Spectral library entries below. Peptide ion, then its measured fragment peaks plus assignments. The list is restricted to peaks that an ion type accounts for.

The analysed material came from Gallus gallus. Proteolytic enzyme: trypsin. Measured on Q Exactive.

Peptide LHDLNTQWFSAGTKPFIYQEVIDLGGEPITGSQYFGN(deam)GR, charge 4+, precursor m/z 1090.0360
- 102.056 [5] = immonium E
- 120.081 [8] = immonium F
- 136.076 [11] = immonium Y
- 159.089 [10] = immonium W
- 183.147 [23] = internal PI-CO
- 201.124 [5] = internal DL-CO
- 211.144 [9] = internal PI
- 229.119 [6] = internal DL
- 232.141 [41] = y2
- 251.150 [13] = b2
- 258.108 [5] = internal QE
- 292.130 [7] = internal YQ
- 347.167 [6] = y3
- 366.177 [9] = b3
- 404.190 [16] = y4
- 421.172 [7] = internal YQE
- 479.263 [5] = b4
- 551.258 [13] = y5
- 593.306 [5] = b5
- 640.306 [6] = y12-H2O 2+
- 649.312 [40] = y12 2+
- 694.351 [5] = b6
- 714.320 [12] = y6
- 778.378 [6] = internal PFIYQE
- 793.057 [11] = b20 3+
- 804.395 [4] = b7-H2O
- 822.409 [15] = b7
- 842.377 [5] = y7
- 929.409 [8] = y8
- 979.002 [26] = b17 2+
- 986.433 [27] = y9
- 1008.486 [19] = b8
- 1060.534 [16] = b18 2+
- 1087.481 [40] = y10
- 1124.566 [12] = b19 2+
- 1155.557 [15] = b9
- 1180.071 [8] = b20-H2O 2+
- 1189.084 [44] = b20 2+
- 1200.564 [6] = y11
- 1230.102 [7] = b21-NH3 2+
- 1238.617 [28] = b21 2+
- 1242.601 [6] = b10
- 1279.595 [6] = y12-H2O
- 1295.150 [13] = b22 2+
- 1297.618 [100] = y12
- 1313.631 [8] = b11
- 1352.676 [33] = b23 2+
- 1370.643 [5] = b12
- 1409.203 [6] = b24 2+
- 1426.662 [6] = y13
- 1471.703 [7] = b13
- 1483.683 [14] = y14
- 1530.756 [16] = b27 2+
- 1540.707 [25] = y15
- 1599.782 [4] = b14
- 1653.773 [5] = y16
Chance of being right: 99%